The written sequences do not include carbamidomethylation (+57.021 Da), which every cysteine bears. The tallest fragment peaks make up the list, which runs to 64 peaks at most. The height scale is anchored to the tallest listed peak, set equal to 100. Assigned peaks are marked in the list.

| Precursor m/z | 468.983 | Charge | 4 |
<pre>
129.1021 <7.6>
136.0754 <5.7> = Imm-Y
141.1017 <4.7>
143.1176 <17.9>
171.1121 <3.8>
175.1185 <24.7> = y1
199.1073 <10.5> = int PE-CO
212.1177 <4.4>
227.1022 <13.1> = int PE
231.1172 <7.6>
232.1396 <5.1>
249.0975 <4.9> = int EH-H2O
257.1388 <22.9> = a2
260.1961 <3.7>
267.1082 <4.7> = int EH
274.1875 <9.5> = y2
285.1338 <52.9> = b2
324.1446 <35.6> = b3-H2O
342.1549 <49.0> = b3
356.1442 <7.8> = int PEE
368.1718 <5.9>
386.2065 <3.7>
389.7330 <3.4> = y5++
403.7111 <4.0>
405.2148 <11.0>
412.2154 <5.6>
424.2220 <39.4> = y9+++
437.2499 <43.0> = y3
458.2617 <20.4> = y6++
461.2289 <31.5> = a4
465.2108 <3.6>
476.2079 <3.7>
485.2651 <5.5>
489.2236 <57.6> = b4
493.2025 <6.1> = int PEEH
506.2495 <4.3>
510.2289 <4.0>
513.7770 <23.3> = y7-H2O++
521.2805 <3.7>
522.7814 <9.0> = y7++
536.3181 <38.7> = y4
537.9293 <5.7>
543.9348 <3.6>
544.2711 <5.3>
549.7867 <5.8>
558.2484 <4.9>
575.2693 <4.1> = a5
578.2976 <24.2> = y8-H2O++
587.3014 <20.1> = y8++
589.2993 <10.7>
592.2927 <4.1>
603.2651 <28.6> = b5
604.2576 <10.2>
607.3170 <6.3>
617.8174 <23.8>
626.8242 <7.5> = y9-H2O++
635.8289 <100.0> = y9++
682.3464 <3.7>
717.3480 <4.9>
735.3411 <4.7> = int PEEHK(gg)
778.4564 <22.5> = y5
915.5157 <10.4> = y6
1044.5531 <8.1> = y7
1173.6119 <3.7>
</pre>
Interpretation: HFGFNPEEHK(gg)VYVR
Confidence in the match: 99%
Formula: C86H121N25O23
Monoisotopic mass: 1871.9067 Da
Matched intensity: 79%
Backbone bonds with an ion: 12 of 13
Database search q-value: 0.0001
Protein: E3 ubiquitin-protein ligase RNF213 (Rnf213, E9Q555)
Protein's organism: Mus musculus

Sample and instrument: The sample under study is from Mus musculus. The sample: material: macrophages; treatment: vehicle (PBS); extract: K-ε-GG ubiquitin remnant peptide enrichment. The protease used was trypsin. Run on Q Exactive, fragmented with HCD.